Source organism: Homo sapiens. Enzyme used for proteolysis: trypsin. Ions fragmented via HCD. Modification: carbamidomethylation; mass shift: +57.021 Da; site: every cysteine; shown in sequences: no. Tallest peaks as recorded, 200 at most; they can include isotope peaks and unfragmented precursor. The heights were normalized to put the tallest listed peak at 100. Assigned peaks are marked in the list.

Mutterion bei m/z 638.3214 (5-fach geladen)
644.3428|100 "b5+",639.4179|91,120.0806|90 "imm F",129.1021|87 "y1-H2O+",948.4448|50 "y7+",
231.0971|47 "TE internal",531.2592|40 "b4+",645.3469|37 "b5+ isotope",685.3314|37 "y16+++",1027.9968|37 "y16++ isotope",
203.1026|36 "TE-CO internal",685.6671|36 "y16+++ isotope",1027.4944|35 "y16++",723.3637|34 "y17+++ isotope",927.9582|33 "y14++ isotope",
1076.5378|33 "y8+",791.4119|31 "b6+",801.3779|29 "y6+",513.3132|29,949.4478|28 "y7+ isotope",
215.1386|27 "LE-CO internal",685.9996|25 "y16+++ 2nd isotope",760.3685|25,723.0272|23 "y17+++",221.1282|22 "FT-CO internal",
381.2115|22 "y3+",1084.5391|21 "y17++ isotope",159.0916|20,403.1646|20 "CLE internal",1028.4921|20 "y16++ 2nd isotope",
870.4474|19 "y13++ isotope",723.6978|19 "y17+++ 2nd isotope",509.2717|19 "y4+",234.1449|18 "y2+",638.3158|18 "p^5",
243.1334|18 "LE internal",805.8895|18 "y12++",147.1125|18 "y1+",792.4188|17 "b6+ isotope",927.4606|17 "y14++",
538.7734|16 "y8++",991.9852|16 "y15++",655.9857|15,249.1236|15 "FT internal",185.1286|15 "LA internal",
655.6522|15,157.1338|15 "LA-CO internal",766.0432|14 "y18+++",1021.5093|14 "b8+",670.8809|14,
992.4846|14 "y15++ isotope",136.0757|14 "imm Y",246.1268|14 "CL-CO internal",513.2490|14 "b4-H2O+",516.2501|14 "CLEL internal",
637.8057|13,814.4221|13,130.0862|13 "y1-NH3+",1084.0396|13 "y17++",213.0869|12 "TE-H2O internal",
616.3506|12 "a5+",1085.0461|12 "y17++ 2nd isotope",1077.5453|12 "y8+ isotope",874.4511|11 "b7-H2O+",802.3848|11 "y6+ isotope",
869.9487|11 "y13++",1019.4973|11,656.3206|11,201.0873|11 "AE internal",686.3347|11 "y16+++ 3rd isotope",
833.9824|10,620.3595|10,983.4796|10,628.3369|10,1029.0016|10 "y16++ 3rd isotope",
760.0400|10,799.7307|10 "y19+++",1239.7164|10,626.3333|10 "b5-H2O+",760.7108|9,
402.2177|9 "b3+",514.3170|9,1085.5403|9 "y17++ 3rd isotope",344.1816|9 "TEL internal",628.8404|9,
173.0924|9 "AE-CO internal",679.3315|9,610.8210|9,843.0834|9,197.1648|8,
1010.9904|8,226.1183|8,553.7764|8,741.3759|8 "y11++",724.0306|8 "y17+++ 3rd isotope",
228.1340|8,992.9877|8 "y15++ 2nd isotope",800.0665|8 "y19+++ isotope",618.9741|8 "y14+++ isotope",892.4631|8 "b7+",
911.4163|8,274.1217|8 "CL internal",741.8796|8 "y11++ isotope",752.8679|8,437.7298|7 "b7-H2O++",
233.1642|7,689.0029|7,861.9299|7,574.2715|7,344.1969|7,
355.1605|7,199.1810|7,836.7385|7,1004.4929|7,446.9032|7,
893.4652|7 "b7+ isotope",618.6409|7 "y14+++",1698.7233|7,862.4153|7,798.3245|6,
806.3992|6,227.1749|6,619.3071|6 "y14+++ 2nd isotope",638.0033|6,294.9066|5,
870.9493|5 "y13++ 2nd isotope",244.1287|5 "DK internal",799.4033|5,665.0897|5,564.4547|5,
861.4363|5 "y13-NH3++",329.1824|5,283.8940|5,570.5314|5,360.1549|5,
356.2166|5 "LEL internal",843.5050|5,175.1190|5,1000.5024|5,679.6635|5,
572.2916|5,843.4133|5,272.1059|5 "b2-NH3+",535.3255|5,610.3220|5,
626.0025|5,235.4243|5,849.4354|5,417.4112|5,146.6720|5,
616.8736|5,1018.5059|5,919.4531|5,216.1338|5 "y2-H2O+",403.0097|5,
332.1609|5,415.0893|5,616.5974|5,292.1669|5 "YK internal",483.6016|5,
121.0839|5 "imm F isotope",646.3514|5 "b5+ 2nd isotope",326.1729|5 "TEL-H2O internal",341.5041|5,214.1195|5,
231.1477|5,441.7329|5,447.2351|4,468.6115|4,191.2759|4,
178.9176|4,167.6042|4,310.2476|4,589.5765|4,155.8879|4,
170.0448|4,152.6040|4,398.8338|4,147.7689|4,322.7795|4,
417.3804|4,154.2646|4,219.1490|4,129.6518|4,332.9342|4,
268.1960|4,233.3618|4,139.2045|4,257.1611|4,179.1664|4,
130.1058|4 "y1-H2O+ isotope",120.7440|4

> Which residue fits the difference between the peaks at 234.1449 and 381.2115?
Peak-to-peak difference 147.0666; matches phenylalanine (F), residue mass 147.0684.

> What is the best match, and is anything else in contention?
#1 KCLELFTELAEDKENYKKFYEQFSK (high, 99%)